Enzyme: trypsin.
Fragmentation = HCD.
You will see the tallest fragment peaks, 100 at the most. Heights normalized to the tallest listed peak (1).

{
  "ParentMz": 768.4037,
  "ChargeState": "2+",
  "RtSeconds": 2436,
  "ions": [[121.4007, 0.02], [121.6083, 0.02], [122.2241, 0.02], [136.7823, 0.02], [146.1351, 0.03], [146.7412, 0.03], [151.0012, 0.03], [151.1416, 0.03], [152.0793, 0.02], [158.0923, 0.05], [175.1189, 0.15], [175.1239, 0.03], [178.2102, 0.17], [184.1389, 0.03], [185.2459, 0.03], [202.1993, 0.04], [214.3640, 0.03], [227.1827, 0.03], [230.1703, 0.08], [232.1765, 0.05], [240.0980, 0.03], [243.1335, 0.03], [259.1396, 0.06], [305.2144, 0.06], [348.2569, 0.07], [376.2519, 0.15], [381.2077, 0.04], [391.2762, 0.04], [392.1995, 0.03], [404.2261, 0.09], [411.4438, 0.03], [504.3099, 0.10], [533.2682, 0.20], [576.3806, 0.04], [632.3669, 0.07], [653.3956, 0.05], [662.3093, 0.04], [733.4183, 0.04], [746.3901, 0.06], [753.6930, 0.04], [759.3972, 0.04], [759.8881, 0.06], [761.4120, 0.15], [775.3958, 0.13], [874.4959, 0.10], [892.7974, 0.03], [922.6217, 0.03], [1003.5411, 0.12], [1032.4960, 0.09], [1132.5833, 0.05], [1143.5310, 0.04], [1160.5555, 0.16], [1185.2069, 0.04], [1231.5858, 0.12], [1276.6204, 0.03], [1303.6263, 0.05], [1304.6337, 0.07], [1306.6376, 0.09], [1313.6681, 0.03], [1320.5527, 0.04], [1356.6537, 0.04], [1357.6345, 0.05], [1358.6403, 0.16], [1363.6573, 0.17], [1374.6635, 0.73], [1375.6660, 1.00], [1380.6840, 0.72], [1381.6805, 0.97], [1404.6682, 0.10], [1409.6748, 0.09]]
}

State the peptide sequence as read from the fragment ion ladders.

The precursor is at m/z 768.4037, its charge is 2+, and its neutral mass is 1534.793 Da.

y series, C-terminal end first, starting from the mass of water plus a proton (19.018):
y1 175.1189: +156.1011 = R
y3 404.2261: +229.1072 = perhaps Q + T (order unknown)
y4 533.2682: +129.0421 = E
y5 662.3093: +129.0411 = E
y6 775.3958: +113.0865 = L/I
y8 1032.4960: +257.1002 = perhaps A + W, or C(+57.02) + P, or E + Q (order unknown)
y9 1160.5555: +128.0595 = Q
Taking the last y ion from MH+ leaves 375.24 = A with the terminal +304.21

b ladder as read from the N-terminus, with a proton (1.007) as the base:
b1 376.2519: +375.2446 = A with the terminal +304.21
b2 504.3099: +128.0580 = Q
b3 632.3669: +128.0570 = Q
b4 761.4120: +129.0451 = E
b5 874.4959: +113.0839 = L/I
b6 1003.5411: +129.0452 = E
b7 1132.5833: +129.0422 = E
What is left from the last b ion to MH+ less water: 385.21 = an unread stretch

What the steps support is [TMTpro]-AQQELEE[229.1072]R; they leave the rest open. I and L are not distinguished.

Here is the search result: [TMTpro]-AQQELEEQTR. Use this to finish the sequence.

- QT: calculated 229.106, observed 229.1072
Total: 1534.791 Da calculated, 1534.793 Da from the precursor.

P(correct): 0.99
Assignments:
158.0923  y(1)-NH3+
175.1189  y(1)+
259.1396  y(2)-NH3+
305.2144  cleaved tag
348.2569  a(1)+
376.2519  b(1)+
404.2261  y(3)+
504.3099  b(2)+
533.2682  y(4)+
632.3669  b(3)+
662.3093  y(5)+
733.4183  a(4)+
759.3972  precursor-H2O++
759.8881  precursor-NH3++
761.4120  b(4)+
775.3958  y(6)+
874.4959  b(5)+
1003.5411  b(6)+
1032.4960  y(8)+
1132.5833  b(7)+
1143.5310  y(9)-NH3+
1160.5555  y(9)+